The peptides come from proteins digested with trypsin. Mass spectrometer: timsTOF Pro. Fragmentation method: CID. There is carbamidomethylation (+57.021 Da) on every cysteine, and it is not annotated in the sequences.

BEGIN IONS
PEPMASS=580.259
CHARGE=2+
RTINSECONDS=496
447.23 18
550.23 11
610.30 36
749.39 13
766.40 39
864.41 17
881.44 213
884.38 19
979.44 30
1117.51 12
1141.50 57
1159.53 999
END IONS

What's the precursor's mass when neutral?
(m/z − 1.00728) × 2 = 1158.503 Da.

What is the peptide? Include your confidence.
1. YDDRYGNTR: 99%

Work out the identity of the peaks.
447.23 = y4 | 610.30 = y5 | 766.40 = y6 | 881.44 = y7 | 550.23 = b4 | 884.38 = b7 | 749.39 = y6-NH3 | 864.41 = y7-NH3 | 979.44 = y8-NH3 | 1159.53 = precursor

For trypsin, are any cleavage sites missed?
The missed-cleavage count is 1, with no cut after R4.